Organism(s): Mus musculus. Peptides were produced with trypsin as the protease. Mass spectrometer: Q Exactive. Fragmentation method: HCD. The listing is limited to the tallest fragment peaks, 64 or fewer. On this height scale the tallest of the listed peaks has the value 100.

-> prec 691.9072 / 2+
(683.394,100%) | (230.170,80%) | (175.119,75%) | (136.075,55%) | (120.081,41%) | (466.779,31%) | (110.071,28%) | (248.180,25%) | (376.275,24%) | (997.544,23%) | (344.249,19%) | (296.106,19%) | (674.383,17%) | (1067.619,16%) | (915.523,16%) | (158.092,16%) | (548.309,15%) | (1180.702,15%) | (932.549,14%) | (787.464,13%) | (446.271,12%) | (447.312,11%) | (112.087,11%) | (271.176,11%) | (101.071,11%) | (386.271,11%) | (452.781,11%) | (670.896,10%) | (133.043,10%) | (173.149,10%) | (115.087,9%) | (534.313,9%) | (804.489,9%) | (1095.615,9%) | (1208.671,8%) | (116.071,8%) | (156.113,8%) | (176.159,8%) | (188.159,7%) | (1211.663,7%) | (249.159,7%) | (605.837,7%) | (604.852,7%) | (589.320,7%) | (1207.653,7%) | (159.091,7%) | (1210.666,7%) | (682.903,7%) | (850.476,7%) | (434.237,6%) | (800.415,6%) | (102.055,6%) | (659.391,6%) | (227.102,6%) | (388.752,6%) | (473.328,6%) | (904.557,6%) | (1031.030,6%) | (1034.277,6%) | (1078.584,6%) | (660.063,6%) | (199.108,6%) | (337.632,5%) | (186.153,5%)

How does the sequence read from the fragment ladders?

The precursor ion (m/z 691.9072, charge 2+) has a neutral mass of 1381.800 Da.

y series (read from the C-terminus; start 19.018, water plus a proton):
y1 175.119: +156.101 = R
y? 850.476: +675.357 = a gap of unknown composition
y? 997.544: +147.068 = F
What remains between the final y ion and the whole peptide (MH+)? 385.26 = R with the terminal +229.16

The b ions, taken from the N-terminus, build up from a proton (1.007):
b1 386.271: +385.264 = R with the terminal +229.16
b? 804.489: +418.218 = a gap of unknown composition
b? 932.549: +128.060 = Q
b? 1095.615: +163.066 = Y
Mass difference, last b ion to MH+ minus H2O: 269.18 = perhaps L/I + R (order unknown)

Across the two ladders, b 804.489 to the complement of y 850.476: 271.15 = a gap of unknown composition
Across the two ladders, b 1095.615 to the complement of y 175.119: 113.08 = L/I

That gives (tmt)-RF(271.15 Da)QYLR; these steps do not settle the rest. Any L could be I.

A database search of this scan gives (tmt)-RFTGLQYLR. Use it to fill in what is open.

Gap 271.15 -> TGL (271.153)
Whole peptide: calculated 1381.803 Da, measured 1381.800.

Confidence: 99%
Labelled peaks:
| m/z | ion |
|---|---|
| 175.119 | y1 |
| 850.476 | y7 |
| 997.544 | y8 |
| 386.271 | b1 |
| 804.489 | b5 |
| 932.549 | b6 |
| 466.779 | b6++ |
| 1095.615 | b7 |
| 548.309 | b7++ |
| 604.852 | b8++ |
| 158.092 | y1-NH3 |
| 271.176 | y2-NH3 |
| 434.237 | y3-NH3 |
| 674.383 | b4-NH3 |
| 787.464 | b5-NH3 |
| 915.523 | b6-NH3 |
| 1078.584 | b7-NH3 |
| 904.557 | a6 |
| 1067.619 | a7 |
| 682.903 | parent-H2O++ |
| 683.394 | parent-NH3++ |
| 101.071 | Imm-Q |
| 112.087 | Imm-R-NH3 |
| 120.081 | Imm-F |
| 136.075 | Imm-Y |
| 230.170 | intact tag |